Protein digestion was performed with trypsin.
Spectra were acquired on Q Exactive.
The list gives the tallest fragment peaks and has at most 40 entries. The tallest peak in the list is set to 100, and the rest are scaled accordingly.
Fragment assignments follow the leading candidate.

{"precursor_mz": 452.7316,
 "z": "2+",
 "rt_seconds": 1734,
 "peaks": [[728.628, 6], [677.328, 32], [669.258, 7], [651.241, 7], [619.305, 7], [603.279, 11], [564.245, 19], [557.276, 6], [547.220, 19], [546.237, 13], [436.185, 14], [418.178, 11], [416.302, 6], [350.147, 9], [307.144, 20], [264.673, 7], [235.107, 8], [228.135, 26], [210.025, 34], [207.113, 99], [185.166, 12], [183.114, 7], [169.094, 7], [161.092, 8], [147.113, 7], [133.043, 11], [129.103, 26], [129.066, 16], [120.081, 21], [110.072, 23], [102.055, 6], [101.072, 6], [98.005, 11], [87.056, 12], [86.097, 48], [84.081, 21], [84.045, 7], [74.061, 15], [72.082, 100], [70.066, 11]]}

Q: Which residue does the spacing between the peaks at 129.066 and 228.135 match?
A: The observed gap, 99.069, agrees with the residue mass of valine (V), 99.068.

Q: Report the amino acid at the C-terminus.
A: Residue: lysine (K).

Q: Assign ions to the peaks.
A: 147.113 -> y1 +K, 307.144 -> y2 +C(+57.02), 436.185 -> y3 +E, 564.245 -> y4 +Q, 677.328 -> y5 +I, 129.066 -> b2 +AG, 228.135 -> b3 +V, 129.103 -> y1-H2O, 418.178 -> y3-H2O, 546.237 -> y4-H2O, 547.220 -> y4-NH3, 101.072 -> a2, 72.082 -> Imm-V, 84.045 -> Imm-E-H2O, 84.081 -> Imm-K-NH3, 86.097 -> Imm-L/I, 102.055 -> Imm-E, 133.043 -> Imm-C(cam)

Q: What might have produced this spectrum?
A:
#1 AGVIQEC(+57.02)K, 0.99

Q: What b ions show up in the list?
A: b2 and b3.

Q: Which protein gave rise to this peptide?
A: Uncharacterized protein LOC104226503 (LOC104226503, A0A1U7WDT7, Nicotiana sylvestris), residues 104 to 111; it is shared, with other genes numbering 1.